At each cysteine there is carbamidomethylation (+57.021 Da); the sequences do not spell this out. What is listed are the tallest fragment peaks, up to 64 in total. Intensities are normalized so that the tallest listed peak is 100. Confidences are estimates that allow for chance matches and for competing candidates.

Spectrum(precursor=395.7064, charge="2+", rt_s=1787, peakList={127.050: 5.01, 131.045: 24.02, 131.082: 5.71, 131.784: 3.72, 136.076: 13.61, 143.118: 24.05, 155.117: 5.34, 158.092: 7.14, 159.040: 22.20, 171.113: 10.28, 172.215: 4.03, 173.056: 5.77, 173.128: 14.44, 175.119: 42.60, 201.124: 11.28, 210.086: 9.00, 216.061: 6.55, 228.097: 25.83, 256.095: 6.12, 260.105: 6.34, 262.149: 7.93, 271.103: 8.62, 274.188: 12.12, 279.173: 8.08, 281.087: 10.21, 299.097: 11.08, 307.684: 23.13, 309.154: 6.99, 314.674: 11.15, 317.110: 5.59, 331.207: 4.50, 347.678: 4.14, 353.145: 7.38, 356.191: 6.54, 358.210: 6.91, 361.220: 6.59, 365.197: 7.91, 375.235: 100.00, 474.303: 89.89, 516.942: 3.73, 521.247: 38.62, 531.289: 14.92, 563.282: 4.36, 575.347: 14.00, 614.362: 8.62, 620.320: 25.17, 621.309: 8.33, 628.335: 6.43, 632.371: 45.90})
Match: [Carbamyl]-DGTVTVR
Match confidence: 0.90
Mods: carbamylation on the N-terminus
Molecular formula: C31H55N11O13
Theoretical neutral mass: 789.3981 Da
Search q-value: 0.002
Neutral mass: 789.398 Da
Order not shown by the fragments: none
Explained peaks: 175.119 y1 | 274.188 y2 | 375.235 y3 | 474.303 y4 | 575.347 y5 | 632.371 y6 | 159.040 b1 | 216.061 b2 | 317.110 b3 | 158.092 y1-NH3 | 358.210 y3-NH3 | 279.173 y5-H2O++ | 614.362 y6-H2O | 307.684 y6-H2O++ | 299.097 b3-H2O | 131.045 a1 | 173.128 int(TV-CO) | 201.124 int(TV)

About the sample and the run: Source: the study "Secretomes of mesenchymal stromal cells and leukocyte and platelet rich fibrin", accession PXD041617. The sample comes from Homo sapiens. The sample: material: L-PRF conditioned medium; extract: conditioned medium, 3 kDa ultrafiltration. Proteins were cut into peptides with trypsin. Precursors were fragmented using HCD; instrument: LTQ Orbitrap Elite.